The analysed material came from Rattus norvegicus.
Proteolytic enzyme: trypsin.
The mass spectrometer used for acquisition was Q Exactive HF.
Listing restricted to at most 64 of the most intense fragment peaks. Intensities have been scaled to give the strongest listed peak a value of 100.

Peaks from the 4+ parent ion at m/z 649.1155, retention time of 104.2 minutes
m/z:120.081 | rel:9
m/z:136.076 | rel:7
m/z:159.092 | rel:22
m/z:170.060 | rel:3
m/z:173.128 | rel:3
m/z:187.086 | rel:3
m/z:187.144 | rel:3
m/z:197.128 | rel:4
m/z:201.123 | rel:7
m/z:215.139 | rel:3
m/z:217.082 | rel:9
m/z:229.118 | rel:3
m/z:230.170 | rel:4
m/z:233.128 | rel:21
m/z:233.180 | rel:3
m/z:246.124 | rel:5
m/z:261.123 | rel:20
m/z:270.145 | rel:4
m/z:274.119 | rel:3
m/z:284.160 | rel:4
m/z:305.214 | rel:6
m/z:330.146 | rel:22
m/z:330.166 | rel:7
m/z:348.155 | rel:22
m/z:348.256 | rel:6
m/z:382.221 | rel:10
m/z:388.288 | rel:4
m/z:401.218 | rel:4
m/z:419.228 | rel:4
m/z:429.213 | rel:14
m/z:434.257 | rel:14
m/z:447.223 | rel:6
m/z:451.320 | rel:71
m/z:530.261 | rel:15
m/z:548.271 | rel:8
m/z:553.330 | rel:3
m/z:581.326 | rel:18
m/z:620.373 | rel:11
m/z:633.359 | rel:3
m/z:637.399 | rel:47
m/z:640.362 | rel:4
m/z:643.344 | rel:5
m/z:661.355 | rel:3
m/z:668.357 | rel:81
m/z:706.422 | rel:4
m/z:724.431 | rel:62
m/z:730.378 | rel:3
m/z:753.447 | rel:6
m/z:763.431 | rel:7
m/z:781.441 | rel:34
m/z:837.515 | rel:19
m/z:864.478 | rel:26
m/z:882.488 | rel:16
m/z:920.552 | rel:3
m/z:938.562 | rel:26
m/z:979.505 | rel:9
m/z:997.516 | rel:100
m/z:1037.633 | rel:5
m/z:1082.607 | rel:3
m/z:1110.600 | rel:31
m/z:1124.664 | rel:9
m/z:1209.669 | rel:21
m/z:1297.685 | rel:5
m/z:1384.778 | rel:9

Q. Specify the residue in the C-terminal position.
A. Lysine, K.

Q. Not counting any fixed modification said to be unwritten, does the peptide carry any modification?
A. Yes. The peptide carries the following: a TMTpro tag on the N-terminus and a TMTpro tag on K17.

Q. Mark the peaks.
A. F immonium at 120.08 | Y immonium at 136.08 | W immonium at 159.09 | internal-SI-CO at 173.13 | internal-IT-CO at 187.14 | internal-VP at 197.13 | internal-SI at 201.12 | internal-IT at 215.14 | internal-TD at 217.08 | internal-DL at 229.12 | internal-PY-CO at 233.13 | internal-SW-CO at 246.12 | internal-PY at 261.12 | internal-SW at 274.12 | intact tag at 305.21 | internal-PYS-H2O at 330.15 | internal-ITD at 330.17 | internal-PYS at 348.16 | b1 at 434.26 | internal-VPYS at 447.22 | y1 at 451.32 | internal-PYSVT at 548.27 | a2 at 553.33 | b2 at 581.33 | y2-NH3 at 620.37 | y2 at 637.40 | a3 at 640.36 | internal-PYSVTL at 661.36 | b3 at 668.36 | y3-H2O at 706.42 | y3 at 724.43 | a4 at 753.45 | b4-H2O at 763.43 | b4 at 781.44 | y4 at 837.52 | b5-H2O at 864.48 | b5 at 882.49 | y5-H2O at 920.55 | y5 at 938.56 | b6-H2O at 979.51 | b6 at 997.52 | y6 at 1037.63 | a7 at 1082.61 | b7 at 1110.60 | y7 at 1124.66 | b8 at 1209.67 | y9 at 1384.78

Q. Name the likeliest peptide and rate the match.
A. (+304.21)-EFSITDLVPYSVTLSWK(+304.21) 99%